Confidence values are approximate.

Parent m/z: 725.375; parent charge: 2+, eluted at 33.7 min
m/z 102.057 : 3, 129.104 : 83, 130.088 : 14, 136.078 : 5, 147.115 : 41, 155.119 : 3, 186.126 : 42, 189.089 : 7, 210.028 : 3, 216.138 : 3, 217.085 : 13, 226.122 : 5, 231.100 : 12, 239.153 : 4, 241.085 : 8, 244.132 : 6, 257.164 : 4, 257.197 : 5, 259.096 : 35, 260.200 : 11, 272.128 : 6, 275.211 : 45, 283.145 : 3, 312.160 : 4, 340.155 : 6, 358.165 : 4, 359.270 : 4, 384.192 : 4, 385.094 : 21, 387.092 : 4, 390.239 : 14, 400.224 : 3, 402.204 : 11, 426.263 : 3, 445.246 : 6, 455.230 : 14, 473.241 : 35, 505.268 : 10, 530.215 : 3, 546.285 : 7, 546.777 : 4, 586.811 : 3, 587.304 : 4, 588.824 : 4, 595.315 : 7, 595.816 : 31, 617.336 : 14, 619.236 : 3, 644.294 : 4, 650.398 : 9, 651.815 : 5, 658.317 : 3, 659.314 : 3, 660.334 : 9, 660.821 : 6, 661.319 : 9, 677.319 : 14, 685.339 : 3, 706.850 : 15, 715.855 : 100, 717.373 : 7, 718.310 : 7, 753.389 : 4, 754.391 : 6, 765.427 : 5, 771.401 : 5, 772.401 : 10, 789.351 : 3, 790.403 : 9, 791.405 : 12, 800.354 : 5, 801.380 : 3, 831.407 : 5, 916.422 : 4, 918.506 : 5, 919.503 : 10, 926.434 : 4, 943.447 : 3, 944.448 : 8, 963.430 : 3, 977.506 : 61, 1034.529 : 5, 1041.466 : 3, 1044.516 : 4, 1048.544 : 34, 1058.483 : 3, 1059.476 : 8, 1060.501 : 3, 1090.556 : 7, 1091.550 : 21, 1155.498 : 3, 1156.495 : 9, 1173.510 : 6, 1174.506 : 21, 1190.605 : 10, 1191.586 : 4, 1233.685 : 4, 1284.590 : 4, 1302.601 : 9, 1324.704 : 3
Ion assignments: imm E 102.06; y1-18 129.10; y1-17 130.09; imm Y 136.08; y1 147.12; a2 189.09; b2 217.09; int GKA 257.16; y2 260.20; y3 359.27; b4-18 384.19; b4 402.20; a5 445.25; b5-18 455.23; b5 473.24; y10^2 588.82; y11^2 617.34; y5 650.40; int PDDYQV 718.31; y6 765.43; b8 800.35; y8 977.51; y9 1048.54; b11-17 1173.51
Suggested sequence: SEGKAPDDYQVIK (99%)
Mods: none; Molecular formula: C63H100N16O23; Bond coverage: 9 of 12; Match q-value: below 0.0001; Neutral mass: 1448.735 Da

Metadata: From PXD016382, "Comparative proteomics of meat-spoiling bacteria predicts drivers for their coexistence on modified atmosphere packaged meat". Conditions of this sample: material: bacterial cells; medium: meat simulation medium; time: exponential growth phase. The digest was prepared with trypsin. MS/MS on Q Exactive HF-X, fragmentation by HCD.